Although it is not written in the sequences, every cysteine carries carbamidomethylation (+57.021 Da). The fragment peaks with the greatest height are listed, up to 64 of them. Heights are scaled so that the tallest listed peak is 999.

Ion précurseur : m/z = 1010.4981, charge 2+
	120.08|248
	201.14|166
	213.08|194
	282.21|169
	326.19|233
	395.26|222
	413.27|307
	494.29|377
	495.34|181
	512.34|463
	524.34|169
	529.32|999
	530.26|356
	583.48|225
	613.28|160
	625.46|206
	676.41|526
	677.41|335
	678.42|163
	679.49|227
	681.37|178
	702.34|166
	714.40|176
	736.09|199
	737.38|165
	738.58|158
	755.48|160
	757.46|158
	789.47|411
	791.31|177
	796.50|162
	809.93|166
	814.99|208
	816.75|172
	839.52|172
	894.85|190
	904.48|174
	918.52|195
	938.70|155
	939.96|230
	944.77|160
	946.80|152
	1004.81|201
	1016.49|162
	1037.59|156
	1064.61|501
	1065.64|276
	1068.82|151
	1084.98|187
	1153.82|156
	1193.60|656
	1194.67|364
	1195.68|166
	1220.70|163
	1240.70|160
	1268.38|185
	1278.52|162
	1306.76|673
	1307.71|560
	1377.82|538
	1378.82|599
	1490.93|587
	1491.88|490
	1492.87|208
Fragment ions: 529.32 y4; 676.41 y5 +F; 789.47 y6 +I; 904.48 y7 +D; 1064.61 y8 +C; 1193.60 y9 +E; 1306.76 y10 +L; 1377.82 y11 +A; 1490.93 y12 +L; 714.40 b7; 326.19 b3-H2O; 413.27 b4-H2O; 512.34 b5-H2O; 625.46 b6-H2O; 938.70 b9-H2O; 120.08 F immonium; 530.26 y4+i; 1065.64 y8+i; 1194.67 y9+i; 1307.71 y10+i
Proposed sequence: ETLSVLALECDIFPCPR (secure, 99%)
Modified residues: only the fixed ones; Formula: C88H142N22O28S2; Calculated monoisotopic mass: 2018.9805 Da; Precursor error: +0.6 ppm; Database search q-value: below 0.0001; Protein: Glutathione s-transferase, n-terminal domain containing protein (TGME49_306030, A0A125YIG5); Residues: 102-118; Taxon: Toxoplasma gondii; Measured neutral mass: 2018.982 Da

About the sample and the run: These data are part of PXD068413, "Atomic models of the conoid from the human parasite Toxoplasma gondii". Taxon: Toxoplasma gondii. Digested with trypsin. Mass spectrometer used: Orbitrap Eclipse. Expect fragment mass errors of up to 0.5 m/z.